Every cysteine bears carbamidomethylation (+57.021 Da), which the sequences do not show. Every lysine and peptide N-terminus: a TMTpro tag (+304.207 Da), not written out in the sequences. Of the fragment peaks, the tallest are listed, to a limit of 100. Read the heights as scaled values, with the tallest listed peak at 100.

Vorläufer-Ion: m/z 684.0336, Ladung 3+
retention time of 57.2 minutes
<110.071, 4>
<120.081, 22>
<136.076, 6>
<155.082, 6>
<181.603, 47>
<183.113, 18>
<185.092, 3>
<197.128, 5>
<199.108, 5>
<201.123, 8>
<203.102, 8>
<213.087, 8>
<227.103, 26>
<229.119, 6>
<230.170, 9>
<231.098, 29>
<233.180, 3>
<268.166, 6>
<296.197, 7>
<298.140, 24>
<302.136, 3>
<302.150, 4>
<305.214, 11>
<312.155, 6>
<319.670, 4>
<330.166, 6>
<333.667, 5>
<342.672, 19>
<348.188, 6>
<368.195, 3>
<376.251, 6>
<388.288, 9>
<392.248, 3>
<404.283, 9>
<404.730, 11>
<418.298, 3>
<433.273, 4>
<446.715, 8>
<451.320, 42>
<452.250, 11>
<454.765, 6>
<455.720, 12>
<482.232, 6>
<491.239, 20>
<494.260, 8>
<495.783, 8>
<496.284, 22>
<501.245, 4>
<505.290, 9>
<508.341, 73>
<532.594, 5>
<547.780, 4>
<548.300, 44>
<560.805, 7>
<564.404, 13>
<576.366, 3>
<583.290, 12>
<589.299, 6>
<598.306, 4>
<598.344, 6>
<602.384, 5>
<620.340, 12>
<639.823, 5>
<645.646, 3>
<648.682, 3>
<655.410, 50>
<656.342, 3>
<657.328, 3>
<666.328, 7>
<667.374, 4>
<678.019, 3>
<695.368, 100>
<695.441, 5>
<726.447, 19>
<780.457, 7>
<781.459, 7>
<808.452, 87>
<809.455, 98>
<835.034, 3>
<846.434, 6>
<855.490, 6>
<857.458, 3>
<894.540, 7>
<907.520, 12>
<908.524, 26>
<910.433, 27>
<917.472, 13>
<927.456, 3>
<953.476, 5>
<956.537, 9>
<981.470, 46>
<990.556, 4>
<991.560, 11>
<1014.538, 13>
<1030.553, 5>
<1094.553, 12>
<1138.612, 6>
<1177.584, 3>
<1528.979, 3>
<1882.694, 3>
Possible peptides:
1) M(+15.99)MTPEALTEAFGK [high]
Elemental formula: C78[13C]14H150N16[15N]4O27S2; Monoisotopic mass: 2049.0772 Da; Explained intensity: 31%; Source protein: 5'-nucleotidase domain-containing protein 1 (Nt5dc1, Q8C5P5); Protein's organism: Mus musculus; Precursor neutral mass: 2049.079 Da; Stretches of unproven order: T3-E5
Annotated peaks:
* 451.320 = y1
* 508.341 = y2
* 655.410 = y3
* 726.447 = y4
* 855.490 = y5
* 956.537 = y6
* 452.250 = b1
* 583.290 = b2
* 910.433 = b5
* 981.470 = b6
* 1094.553 = b7
* 620.340 = b3-CH4SO
* 666.328 = b3-H2O
* 846.434 = b5-CH4SO
* 917.472 = b6-CH4SO
* 1030.553 = b7-CH4SO
* 1177.584 = b8-H2O
* 656.342 = a3
* 953.476 = a6
* 298.140 = int PEA
* 302.136 = int TEA
* 120.081 = imm F
* 305.214 = cleaved tag

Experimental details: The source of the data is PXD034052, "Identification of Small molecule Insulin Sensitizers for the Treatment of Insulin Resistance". Organism(s): Mus musculus. The sample: multiplex: pooled TMTpro-16plex channels of mixed experimental conditions. The protein sample was treated with trypsin for digestion. The measurements used Orbitrap Eclipse as the mass spectrometer and HCD for fragmentation.